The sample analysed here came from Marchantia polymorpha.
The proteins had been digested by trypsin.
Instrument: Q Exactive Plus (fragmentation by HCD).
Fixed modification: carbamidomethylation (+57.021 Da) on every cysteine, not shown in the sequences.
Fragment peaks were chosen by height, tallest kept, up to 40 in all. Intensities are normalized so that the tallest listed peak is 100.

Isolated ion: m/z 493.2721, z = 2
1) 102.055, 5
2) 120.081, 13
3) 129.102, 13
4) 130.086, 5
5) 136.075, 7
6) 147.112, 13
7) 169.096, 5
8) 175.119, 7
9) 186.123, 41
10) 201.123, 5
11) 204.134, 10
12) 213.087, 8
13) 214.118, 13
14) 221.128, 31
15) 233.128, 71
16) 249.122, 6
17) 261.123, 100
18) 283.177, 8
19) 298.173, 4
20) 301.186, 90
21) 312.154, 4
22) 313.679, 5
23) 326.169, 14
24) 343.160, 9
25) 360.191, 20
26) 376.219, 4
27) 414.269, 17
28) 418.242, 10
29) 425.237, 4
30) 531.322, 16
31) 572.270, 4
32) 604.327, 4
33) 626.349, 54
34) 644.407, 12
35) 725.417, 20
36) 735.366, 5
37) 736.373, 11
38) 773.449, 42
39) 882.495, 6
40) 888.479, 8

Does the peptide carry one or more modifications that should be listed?
No, none to report.

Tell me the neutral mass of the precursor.
Result 984.530 Da; calc: (m/z − 1.00728) × 2.

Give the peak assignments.
129.10 = y(1)-H2O, 130.09 = y(1)-NH3, 136.08 = imm Y, 147.11 = y(1), 186.12 = y(2)-H2O, 204.13 = y(2), 213.09 = int. PD, 233.13 = a(2), 261.12 = b(2), 283.18 = y(3)-H2O, 301.19 = y(3), 312.15 = int. VPD, 313.68 = y(6)^2, 326.17 = int. PDI, 360.19 = b(3), 414.27 = y(4), 425.24 = int. VPDI, 572.27 = b(5), 626.35 = y(6), 725.42 = y(7), 888.48 = y(8)

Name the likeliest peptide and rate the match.
PYVPDIPGK (confident, 99%)